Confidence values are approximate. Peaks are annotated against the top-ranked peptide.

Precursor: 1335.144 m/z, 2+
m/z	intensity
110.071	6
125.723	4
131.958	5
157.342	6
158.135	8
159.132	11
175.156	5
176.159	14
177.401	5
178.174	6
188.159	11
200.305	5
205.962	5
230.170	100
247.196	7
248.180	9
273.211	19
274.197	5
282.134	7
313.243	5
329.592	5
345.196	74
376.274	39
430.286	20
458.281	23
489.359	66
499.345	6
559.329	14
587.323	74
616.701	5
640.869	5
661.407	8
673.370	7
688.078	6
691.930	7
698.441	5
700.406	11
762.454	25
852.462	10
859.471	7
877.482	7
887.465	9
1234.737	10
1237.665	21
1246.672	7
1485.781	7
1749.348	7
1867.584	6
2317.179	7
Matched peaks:
mz,ion
376.27,y1
489.36,y2
661.41,y4
762.45,y5
877.48,y6
1234.74,y7
345.20,b1
458.28,b2
587.32,b3
700.41,b4
859.47,y6-H2O
430.29,a2
559.33,a3
230.17,cleaved tag
Candidate peptides:
1. [TMT6plex]-DIEIS[Phospho]T[Phospho]EEEK[TMT6plex]DTGDLK[TMT6plex] | 99%
Mods: a TMT 6/10/11-plex tag on the N-terminus, phosphorylation on S5, phosphorylation on T6, a TMT 6/10/11-plex tag on K10 and a TMT 6/10/11-plex tag on K16; Elemental formula: C99[13C]12H186N21[15N]3O46P2; Calculated monoisotopic mass: 2668.2742 Da; Intensity explained: 64%; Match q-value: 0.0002; Source protein: La-related protein 7 (LARP7, Q4G0J3); Protein positions: 333-348; Species: Homo sapiens; Precursor neutral mass: 2668.273 Da

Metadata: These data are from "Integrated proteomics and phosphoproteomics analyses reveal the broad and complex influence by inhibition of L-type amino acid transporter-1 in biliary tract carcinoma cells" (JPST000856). The material is from Homo sapiens. Sample conditions: strain: KKU-213; material: biliary tract cancer cells; extract: IMAC phosphopeptide enrichment. Digest: trypsin. The spectra were recorded on Q Exactive.